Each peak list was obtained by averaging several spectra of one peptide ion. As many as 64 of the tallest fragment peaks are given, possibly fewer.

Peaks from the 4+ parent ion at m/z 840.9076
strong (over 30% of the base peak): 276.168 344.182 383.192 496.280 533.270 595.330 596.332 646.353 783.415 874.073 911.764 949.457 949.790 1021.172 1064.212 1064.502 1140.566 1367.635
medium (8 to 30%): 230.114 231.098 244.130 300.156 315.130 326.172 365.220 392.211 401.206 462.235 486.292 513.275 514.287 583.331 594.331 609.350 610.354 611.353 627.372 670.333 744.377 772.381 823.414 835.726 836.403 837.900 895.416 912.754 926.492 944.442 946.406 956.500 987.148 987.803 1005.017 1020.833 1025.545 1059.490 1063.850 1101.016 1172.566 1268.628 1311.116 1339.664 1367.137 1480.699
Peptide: AVETLILDEADR[+0.9840]MLDMGFAQDIEHIAGETR
Confidence: firm, 99%
Monoisotopic mass: 3359.6014 Da; Bond coverage: 16 of 29; From protein: ATP-dependent RNA helicase SrmB (srmB, P21507); Location: 150-179
Peak identities: 276.168: y2, 462.235: y4, 533.270: y5, 646.353: y6, 783.415: y7, 392.211: y7²⁺, 1025.545: y9, 513.275: y9²⁺, 1140.566: y10, 1268.628: y11, 1339.664: y12, 670.333: y12²⁺, 772.381: y14²⁺, 837.900: y15²⁺, 895.416: y16²⁺, 1367.635: y24²⁺, 949.790: y25³⁺, 1480.699: y26²⁺, 1021.172: y27³⁺, 300.156: b3, 401.206: b4, 514.287: b5, 627.372: b6, 383.192: b4-H2O, 496.280: b5-H2O, 486.292: a5, 836.403: precursor-H2O⁴⁺, 231.098: int. ET, 315.130: int. AQD, 326.172: int. ETL-H2O, 344.182: int. ETL

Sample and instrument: Species: Escherichia coli. The experiment used HCD for fragmentation.